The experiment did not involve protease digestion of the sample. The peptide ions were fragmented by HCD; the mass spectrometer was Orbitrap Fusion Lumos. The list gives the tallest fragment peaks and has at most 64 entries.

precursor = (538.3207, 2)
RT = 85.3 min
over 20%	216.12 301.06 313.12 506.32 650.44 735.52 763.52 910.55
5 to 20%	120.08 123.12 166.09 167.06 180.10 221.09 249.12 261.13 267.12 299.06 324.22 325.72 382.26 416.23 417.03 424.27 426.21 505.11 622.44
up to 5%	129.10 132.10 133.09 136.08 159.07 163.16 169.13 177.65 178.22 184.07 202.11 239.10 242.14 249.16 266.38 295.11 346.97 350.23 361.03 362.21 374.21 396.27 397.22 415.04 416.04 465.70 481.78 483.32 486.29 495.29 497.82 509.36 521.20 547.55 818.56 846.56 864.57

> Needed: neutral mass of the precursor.
1074.627 Da = 2 × (m/z − 1.00728).

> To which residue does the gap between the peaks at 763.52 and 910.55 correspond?
The residue matching the gap of 147.03 is methionine (M) with oxidation, residue mass 147.04.

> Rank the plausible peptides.
RPAVLLLM[Oxidation]F
Confidence: 0.99
Could also be: n/a

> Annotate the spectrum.
166.09,y1
313.12,y2
426.21,y3
424.27,b4
650.44,b6
325.72,b6(2+)
763.52,b7
382.26,b7(2+)
910.55,b8
249.12,y2-CH4SO
295.11,y2-H2O
362.21,y3-CH4SO
846.56,b8-CH4SO
396.27,a4
622.44,a6
735.52,a7
506.32,precursor-CH4SO(2+)
261.13,int LM[Oxidation]
374.21,int LLM[Oxidation]
120.08,immonium F